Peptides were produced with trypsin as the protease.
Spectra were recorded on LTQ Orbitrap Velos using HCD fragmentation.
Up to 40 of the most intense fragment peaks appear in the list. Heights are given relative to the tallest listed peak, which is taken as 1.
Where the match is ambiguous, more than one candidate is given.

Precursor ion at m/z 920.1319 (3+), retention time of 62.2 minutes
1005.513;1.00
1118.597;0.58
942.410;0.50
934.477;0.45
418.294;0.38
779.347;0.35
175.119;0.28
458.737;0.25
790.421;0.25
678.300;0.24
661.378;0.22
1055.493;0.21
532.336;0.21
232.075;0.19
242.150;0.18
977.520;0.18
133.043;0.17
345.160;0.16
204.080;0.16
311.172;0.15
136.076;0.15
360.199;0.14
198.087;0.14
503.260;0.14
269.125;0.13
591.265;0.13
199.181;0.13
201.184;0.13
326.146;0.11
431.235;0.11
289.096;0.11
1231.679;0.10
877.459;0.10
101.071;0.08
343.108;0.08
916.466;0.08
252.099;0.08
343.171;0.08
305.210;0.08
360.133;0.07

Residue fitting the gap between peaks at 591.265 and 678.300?
That is a gap of 87.035, so it matches serine (S) (residue mass 87.032).

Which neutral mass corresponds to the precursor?
Take the m/z, subtract 1.00728, multiply what remains by 3, and you get 2757.374 Da.

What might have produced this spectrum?
1. [+304.2054]-LNEESGALLQC[+57.0215]ALLYTSC[+57.0215]AGQR, firm

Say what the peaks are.
imm. Q (101.07), imm. C(cam) (133.04), imm. Y (136.08), y(1) (175.12), C[+57.0215]A-CO internal (204.08), C[+57.0215]A internal (232.08), LQ internal (242.15), QC[+57.0215] internal (289.10), whole tag (305.21), y(3)-NH3 (343.17), C[+57.0215]AL internal (345.16), QC[+57.0215]A internal (360.13), y(3) (360.20), b(1) (418.29), y(4) (431.24), b(2) (532.34), y(5) (591.27), b(3) (661.38), y(6) (678.30), y(7) (779.35), b(4) (790.42), b(5) (877.46), b(6)-H2O (916.47), b(6) (934.48), y(8) (942.41), a(7) (977.52), b(7) (1005.51), y(9) (1055.49), b(8) (1118.60), b(9) (1231.68)

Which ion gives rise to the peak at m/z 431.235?
Assignment for m/z 431.235: y(4), i.e. the last 4 residues (AGQR), charge 1+.

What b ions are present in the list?
b1, b2, b3, b4, b5, b6, b7, b8 and b9.

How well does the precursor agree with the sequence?
Referenced to the computed m/z of 920.1317, the error is +0.2 ppm.

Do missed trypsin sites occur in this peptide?
No, none.